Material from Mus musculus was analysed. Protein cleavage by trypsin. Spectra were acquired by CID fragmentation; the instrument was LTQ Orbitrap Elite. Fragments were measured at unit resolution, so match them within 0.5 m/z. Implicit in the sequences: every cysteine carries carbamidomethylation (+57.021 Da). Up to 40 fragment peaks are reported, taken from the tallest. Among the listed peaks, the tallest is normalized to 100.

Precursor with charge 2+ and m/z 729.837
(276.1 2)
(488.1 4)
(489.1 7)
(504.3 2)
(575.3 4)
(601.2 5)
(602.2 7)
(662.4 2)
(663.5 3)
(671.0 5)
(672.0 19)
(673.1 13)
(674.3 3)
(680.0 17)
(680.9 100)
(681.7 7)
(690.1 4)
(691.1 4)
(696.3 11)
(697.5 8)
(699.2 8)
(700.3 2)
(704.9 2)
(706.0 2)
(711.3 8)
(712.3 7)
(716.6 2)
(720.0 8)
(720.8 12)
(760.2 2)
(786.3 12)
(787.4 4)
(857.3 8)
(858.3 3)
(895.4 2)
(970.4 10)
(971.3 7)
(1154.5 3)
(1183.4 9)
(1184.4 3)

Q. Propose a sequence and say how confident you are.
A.
#1 HS[Phospho]AILASPNPDEK, near certain

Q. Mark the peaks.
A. {"y2": 276.1, "y4": 488.1, "b4": 489.1, "b5-98": 504.3, "b6-98": 575.3, "b7-98": 662.4, "p-98^2": 680.9, "y6": 699.2, "y6+i": 700.3, "p-18^2": 720.8, "b7": 760.2, "y7": 786.3, "y7+i": 787.4, "y8 or b8": 857.3, "y9 or b10-98": 970.4, "b9": 971.3, "y11": 1154.5, "b11": 1183.4, "b11+i": 1184.4}

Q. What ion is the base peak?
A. That peak, m/z 680.9, is p-98^2: the whole peptide after loss of phosphoric acid.